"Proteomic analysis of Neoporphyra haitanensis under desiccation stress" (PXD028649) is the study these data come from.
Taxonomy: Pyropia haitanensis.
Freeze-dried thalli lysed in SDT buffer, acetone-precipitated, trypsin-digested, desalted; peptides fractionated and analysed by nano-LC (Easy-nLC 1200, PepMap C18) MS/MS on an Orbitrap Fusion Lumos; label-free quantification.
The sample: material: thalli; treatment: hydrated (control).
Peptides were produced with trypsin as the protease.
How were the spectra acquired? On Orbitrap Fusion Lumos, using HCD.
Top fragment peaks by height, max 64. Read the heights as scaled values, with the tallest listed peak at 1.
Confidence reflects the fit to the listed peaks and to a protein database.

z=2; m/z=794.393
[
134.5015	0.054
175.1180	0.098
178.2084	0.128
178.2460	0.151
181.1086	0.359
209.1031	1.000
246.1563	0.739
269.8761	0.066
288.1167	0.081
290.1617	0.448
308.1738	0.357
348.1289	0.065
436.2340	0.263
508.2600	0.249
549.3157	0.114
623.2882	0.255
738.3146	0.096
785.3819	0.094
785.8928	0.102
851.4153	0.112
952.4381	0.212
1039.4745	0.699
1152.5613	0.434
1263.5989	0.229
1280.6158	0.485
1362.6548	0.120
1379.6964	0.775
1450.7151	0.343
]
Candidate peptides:
1. HAVQLSTIDDFDAR, 0.99
PTMs: none; Share of listed intensity explained: 92%; Backbone bonds with an ion: 11 of 13; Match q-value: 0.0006; Order taken from the database: T7-I8, F11-D12
Fragment assignments:
175.1180: y1
246.1563: y2
508.2600: y4
623.2882: y5
738.3146: y6
952.4381: y8
1039.4745: y9
1152.5613: y10
1280.6158: y11
1379.6964: y12
1450.7151: y13
209.1031: b2
308.1738: b3
436.2340: b4
549.3157: b5
1263.5989: y11-NH3
1362.6548: y12-NH3
290.1617: b3-H2O
181.1086: a2
785.3819: p-H2O 2+
785.8928: p-NH3 2+